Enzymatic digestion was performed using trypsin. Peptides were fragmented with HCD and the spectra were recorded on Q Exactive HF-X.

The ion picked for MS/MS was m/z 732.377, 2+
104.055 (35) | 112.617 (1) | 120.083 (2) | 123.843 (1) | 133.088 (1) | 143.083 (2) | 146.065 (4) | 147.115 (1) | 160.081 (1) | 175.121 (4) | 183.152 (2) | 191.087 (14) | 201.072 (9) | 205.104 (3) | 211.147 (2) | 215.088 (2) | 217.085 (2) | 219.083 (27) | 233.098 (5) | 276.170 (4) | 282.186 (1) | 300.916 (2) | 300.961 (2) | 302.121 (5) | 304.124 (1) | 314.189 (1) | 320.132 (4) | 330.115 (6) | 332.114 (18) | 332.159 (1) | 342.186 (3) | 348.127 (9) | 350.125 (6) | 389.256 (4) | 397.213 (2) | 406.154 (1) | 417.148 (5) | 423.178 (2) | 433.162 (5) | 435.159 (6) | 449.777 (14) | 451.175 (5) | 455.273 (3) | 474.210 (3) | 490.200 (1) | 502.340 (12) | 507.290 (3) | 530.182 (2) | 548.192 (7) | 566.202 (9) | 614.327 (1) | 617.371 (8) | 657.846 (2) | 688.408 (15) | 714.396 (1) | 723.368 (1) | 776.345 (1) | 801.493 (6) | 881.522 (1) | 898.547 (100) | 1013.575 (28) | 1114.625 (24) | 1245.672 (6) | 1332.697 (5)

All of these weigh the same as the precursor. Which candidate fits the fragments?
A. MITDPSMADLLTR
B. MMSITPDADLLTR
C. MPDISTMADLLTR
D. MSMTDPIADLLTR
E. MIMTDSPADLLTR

Option D.

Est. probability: 99%
Fragment assignments: 104.055 = immonium M | 175.121 = y1 | 183.152 = int. PI-CO | 191.087 = a2 | 201.072 = b2-H2O | 205.104 = int. MT-CO | 211.147 = int. PI | 215.088 = int. MT-H2O | 217.085 = int. TD | 219.083 = b2 | 233.098 = int. MT | 276.170 = y2 | 282.186 = int. PIA | 302.121 = int. SMT-H2O | 320.132 = int. SMT | 330.115 = int. MTD-H2O | 332.114 = b3-H2O | 348.127 = int. MTD | 350.125 = b3 | 389.256 = y3 | 397.213 = int. DPIA | 423.178 = a4 | 433.162 = b4-H2O | 435.159 = int. SMTD | 449.777 = y8++ | 451.175 = b4 | 502.340 = y4 | 507.290 = y9++ | 548.192 = b5-H2O | 566.202 = b5 | 614.327 = y11-H2O++ | 617.371 = y5 | 657.846 = y12-H2O++ | 688.408 = y6 | 723.368 = parent-H2O++ | 776.345 = b7 | 801.493 = y7 | 881.522 = y8-NH3 | 898.547 = y8 | 1013.575 = y9 | 1114.625 = y10 | 1245.672 = y11 | 1332.697 = y12